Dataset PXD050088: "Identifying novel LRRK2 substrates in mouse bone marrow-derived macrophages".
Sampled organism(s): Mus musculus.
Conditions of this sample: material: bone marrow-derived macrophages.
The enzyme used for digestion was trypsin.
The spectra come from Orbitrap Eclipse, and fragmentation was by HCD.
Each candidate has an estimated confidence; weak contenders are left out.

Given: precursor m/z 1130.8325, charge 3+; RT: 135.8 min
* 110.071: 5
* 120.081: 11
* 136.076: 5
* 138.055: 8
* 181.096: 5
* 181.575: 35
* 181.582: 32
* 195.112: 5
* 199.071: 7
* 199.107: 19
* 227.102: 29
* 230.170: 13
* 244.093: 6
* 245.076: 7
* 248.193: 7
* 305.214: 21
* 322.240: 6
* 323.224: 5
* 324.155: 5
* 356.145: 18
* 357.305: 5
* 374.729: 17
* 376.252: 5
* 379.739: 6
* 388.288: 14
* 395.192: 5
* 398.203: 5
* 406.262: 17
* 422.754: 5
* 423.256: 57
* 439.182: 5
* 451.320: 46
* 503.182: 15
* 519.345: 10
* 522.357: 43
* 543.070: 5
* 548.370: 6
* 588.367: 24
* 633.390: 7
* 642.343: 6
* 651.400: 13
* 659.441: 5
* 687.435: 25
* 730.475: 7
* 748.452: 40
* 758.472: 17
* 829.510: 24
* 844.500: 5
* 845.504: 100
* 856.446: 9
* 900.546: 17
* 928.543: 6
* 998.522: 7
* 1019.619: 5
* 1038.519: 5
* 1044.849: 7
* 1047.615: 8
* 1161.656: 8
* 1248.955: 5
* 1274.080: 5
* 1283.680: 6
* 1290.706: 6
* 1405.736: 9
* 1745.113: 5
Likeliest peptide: (tmtpro)-TLS(ph)VAAAFNEDEDS(ph)EPEEM(ox)PPEAK(tmtpro) (99%)
Modifications: a TMTpro tag on the N-terminus, phosphorylation on S3, phosphorylation on S14, oxidation on M19 and a TMTpro tag on K24
Elemental formula: C126[13C]14H220N28[15N]4O58P2S
Share of listed intensity explained: 73%
From protein: PEST proteolytic signal-containing nuclear protein (Pcnp, Q6P8I4)
Observed mass: 3389.476 Da
Stretches of unproven order: S3-A5, F8-M19
Labelled peaks: 120.081 = F immonium | 195.112 = PP internal | 199.107 = EP-CO internal | 227.102 = EP internal | 244.093 = NE internal | 245.076 = ED internal | 305.214 = intact tag | 324.155 = PPE internal | 356.145 = EPE internal | 374.729 = y4++ | 395.192 = PPEA internal | 406.262 = b1 | 423.256 = y5++ | 451.320 = y1 | 503.182 = PEEM(ox) internal | 519.345 = b2 | 522.357 = y2 | 588.367 = b3-H3PO4 | 633.390 = y3-H2O | 651.400 = y3 | 687.435 = b4-H3PO4 | 748.452 = y4 | 758.472 = b5-H3PO4 | 829.510 = b6-H3PO4 | 845.504 = y5 | 856.446 = b5 | 900.546 = b7-H3PO4 | 928.543 = y6-CH4SO | 998.522 = b7 | 1047.615 = b8-H3PO4 | 1161.656 = b9-H3PO4 | 1283.680 = y9-CH4SO | 1290.706 = b10-H3PO4 | 1405.736 = b11-H3PO4